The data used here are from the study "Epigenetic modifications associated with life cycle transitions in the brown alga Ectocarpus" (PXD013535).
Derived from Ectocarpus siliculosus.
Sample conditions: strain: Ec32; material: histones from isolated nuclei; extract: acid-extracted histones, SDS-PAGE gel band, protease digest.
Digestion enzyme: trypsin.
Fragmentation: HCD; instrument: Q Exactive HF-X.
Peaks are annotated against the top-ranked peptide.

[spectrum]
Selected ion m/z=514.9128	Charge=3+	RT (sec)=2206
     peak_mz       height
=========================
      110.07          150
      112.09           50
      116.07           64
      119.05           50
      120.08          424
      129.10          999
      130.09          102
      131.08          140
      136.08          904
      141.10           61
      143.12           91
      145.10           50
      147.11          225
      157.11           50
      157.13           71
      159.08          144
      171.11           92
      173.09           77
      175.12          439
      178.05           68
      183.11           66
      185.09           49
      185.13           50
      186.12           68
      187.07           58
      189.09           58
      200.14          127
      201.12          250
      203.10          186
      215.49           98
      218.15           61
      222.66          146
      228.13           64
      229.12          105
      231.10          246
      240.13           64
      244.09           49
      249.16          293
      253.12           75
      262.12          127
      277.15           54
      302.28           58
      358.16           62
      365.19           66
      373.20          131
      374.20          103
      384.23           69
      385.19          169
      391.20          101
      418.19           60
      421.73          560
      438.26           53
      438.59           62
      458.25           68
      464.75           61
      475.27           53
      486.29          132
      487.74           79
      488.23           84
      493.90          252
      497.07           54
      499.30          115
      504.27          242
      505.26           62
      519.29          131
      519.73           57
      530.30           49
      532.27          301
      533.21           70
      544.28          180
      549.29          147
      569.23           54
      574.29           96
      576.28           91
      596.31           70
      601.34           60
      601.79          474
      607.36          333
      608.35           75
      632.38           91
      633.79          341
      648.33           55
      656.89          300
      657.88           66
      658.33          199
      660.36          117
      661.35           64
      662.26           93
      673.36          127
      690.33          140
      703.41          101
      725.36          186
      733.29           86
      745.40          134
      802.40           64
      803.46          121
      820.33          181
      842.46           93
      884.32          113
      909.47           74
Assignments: 175.12 y_1+ +R, 519.73 y_8++, 576.28 y_9++ +L, 633.79 y_10++ +D, 690.33 y_11++ +L, 277.15 b_2+ +YL, 505.26 b_4+ +DL, 157.11 y_1-H2O+, 544.28 y_4-NH3+, 658.33 y_5-H2O+, 487.74 y_8-CH4SO++, 601.79 y_10-CH4SO++, 249.16 a_2+, 112.09 imm. R-NH3, 136.08 imm. Y
Matches: {"YLDLM(ox)TNDETRR": "probable"}
Mods: oxidation on M5 | Formula: C63H103N19O24S | Theoretical neutral mass: 1541.7144 Da | Precursor mass error: +1.4 ppm | Intensity explained: 24% | Bonds covered: 5 of 11 | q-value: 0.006 | Neutral mass: 1541.717 Da | Order taken from the database: M5-R11